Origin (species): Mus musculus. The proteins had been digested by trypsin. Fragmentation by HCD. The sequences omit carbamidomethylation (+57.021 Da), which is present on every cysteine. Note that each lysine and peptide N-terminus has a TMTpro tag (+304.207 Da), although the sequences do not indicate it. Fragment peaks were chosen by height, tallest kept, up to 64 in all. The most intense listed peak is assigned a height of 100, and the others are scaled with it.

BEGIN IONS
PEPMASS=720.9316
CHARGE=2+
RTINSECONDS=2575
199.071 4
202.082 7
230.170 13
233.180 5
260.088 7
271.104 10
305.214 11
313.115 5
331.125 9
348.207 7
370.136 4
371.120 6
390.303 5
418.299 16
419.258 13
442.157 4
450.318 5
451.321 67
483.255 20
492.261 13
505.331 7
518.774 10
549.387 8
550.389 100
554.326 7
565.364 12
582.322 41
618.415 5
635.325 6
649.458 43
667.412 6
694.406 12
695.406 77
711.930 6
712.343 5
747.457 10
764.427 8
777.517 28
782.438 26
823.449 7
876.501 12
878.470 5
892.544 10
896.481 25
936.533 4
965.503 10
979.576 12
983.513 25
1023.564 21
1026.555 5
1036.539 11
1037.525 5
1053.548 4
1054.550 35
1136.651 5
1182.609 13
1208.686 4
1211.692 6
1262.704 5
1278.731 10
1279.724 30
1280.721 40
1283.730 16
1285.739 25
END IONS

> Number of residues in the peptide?
Peptide length = 8 residues.

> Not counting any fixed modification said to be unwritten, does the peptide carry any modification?
Modifications to report: none.

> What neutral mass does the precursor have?
1439.849 Da. Working: subtract the proton mass 1.00728 from the m/z, then multiply by 2.

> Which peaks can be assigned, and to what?
305.214 = tag ion | 390.303 = a_1+ | 418.299 = b_1+ | 451.321 = y_1+ | 505.331 = b_2+ | 565.364 = y_3+ | 618.415 = b_3+ | 694.406 = y_4+ | 711.930 = prec-H2O++ | 747.457 = b_4+ | 823.449 = y_5+ | 876.501 = b_5+ | 936.533 = y_6+ | 1023.564 = y_7+

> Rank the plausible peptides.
{"LSLEEGGK": "high"}

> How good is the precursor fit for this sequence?
The theoretical m/z is 720.9313, which gives an error of +0.4 ppm.

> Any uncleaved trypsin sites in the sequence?
No missed sites.

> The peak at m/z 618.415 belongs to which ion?
The peak at m/z 618.415 is the ion b_3+, which here means the first 3 residues (LSL), charge 1+.

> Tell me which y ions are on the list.
y1, y3, y4, y5, y6 and y7.